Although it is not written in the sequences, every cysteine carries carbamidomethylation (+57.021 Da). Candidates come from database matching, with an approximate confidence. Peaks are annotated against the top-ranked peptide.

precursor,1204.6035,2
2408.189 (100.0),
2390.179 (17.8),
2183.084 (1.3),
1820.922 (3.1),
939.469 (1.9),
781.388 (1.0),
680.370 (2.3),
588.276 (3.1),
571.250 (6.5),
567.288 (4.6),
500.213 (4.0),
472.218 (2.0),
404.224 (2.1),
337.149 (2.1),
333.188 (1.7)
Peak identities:
- y3, 333.188
- y4, 404.224
- y5, 567.288
- y6, 680.370
- y8, 939.469
- y16, 1820.922
- y19, 2183.084
- b5, 588.276
- b3-NH3, 337.149
- b4-NH3, 500.213
- b5-NH3, 571.250
- b7-NH3, 781.388
- p, 2408.189
Top candidate: QPQYAPLSVEEQVCVIYAGTR
Chance of being right: 90%
Modified residues: only the fixed ones | Molecular formula: C106H166N28O34S | Explained intensity: 87% | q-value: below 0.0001 | Protein: ATP synthase subunit alpha (atpA, B8H5I2) | Organism: Caulobacter vibrioides | Measured neutral mass: 2407.192 Da | Residues the ladder does not order: Q1-P2, Q3-A5, P6-V13, C14-V15, G19-R21

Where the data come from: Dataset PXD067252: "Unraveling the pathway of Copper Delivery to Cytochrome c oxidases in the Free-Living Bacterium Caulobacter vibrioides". Sampled organism(s): Caulobacter vibrioides NA1000. Experimental condition: strain: NA1000; material: whole cells. enzyme=trypsin. Acquired on timsTOF Pro.